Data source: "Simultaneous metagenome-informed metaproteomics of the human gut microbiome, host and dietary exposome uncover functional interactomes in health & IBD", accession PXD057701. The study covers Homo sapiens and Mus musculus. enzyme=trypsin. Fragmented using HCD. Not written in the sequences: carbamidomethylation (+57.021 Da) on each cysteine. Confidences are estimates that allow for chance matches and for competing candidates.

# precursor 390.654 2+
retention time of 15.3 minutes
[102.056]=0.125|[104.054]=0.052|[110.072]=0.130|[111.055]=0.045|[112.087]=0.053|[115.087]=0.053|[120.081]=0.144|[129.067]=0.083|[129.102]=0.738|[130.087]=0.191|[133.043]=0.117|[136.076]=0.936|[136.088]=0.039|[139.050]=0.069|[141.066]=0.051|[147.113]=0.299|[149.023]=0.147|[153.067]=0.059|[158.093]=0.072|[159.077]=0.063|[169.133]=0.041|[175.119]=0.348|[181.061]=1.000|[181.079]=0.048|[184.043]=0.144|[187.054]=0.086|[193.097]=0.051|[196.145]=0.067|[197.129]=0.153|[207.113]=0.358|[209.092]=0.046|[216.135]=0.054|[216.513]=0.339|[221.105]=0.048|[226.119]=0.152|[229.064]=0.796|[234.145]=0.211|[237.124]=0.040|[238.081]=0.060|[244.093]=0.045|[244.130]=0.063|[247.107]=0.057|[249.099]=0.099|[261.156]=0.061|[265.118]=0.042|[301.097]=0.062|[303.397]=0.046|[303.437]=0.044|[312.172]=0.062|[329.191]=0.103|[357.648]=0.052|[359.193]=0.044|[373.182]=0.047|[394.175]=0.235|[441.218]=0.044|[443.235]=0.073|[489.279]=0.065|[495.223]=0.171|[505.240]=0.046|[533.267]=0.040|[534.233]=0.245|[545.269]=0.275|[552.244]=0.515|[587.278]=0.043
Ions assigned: 229.064 b2+, 129.102 y1-H2O+, 552.244 y5+, 147.113 y1+, 534.233 y5-H2O+, 394.175 y3+, 234.145 y2+, 130.087 y1-NH3+, 495.223 y4+, 133.043 imm(C(cam)), 216.135 y2-H2O+, 104.054 imm(M)
Shortlist:
* MN(-nh3)GTCSK - 75%